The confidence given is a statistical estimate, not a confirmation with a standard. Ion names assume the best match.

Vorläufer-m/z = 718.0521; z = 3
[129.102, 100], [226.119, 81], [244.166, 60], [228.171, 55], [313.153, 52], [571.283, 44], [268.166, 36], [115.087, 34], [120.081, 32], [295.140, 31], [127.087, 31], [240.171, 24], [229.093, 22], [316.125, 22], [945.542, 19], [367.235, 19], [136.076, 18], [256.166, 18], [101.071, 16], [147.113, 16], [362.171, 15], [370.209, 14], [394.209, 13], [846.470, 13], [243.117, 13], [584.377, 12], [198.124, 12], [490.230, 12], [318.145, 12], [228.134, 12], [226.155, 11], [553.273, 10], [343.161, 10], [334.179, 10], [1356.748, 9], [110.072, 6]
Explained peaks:
147.113 → y1 +K
244.166 → y2 +P
584.377 → y5 +VQI
846.470 → y7 +FD
945.542 → y8 +V
1356.748 → y12
256.166 → b2 +(+57.02)-VV
370.209 → b3 +N
571.283 → b5 +NS
226.155 → y2-H2O
553.273 → b5-H2O
129.102 → a1
228.171 → a2
198.124 → int. PQ-CO
226.119 → int. PQ
228.134 → int. VQ
229.093 → int. NN
295.140 → int. SPQ-H2O
313.153 → int. SPQ
316.125 → int. NNS
343.161 → int. DVQ
362.171 → int. VFD
490.230 → int. FDVQ
101.071 → Imm-Q
120.081 → Imm-F
Ranked matches:
1. (+57.02)-VVNNSPQPQSVVFDVQIPK (75%)

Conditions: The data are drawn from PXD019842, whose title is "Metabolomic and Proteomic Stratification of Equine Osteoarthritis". organism=Equus caballus. The sample: material: synovial fluid; extract: ProteoMiner depleted. enzyme=trypsin. The spectra were recorded on Q Exactive.